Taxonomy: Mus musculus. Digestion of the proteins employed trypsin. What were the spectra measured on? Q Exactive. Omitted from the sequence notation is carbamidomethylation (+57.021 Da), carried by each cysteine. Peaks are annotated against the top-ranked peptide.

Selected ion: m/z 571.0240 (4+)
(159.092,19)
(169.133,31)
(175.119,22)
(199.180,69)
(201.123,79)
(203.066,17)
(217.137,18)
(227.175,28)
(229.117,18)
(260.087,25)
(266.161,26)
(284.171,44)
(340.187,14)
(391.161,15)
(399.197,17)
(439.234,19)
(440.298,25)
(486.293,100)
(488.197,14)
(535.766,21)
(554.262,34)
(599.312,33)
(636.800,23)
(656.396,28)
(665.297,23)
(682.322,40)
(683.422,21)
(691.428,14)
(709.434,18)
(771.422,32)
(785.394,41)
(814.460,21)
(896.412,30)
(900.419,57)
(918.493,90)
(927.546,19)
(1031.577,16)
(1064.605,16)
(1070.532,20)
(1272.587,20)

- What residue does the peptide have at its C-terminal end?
  Lysine [K].

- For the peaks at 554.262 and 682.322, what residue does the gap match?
  It works out to 128.060, which fits glutamine (Q) (residue mass 128.059).

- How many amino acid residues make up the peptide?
  Its length is 19 residues.

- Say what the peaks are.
  900.419 is y7 | 284.171 is y2 | 785.394 is y6 | 682.322 is b5 | 554.262 is b4 | 599.312 is y5 | 896.412 is b7 | 266.161 is y2-H2O | 260.087 is int(SN[+0.9840]G) | 665.297 is b5-NH3 | 636.800 is y11++ | 535.766 is y9++ | 1070.532 is y9 | 1272.587 is y11 | 159.092 is Imm-W | 439.234 is b3 | 399.197 is y3 | 391.161 is int(FDQ)

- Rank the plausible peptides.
  KYFDQVDISN[+0.9840]GLDWSLDHK - 0.98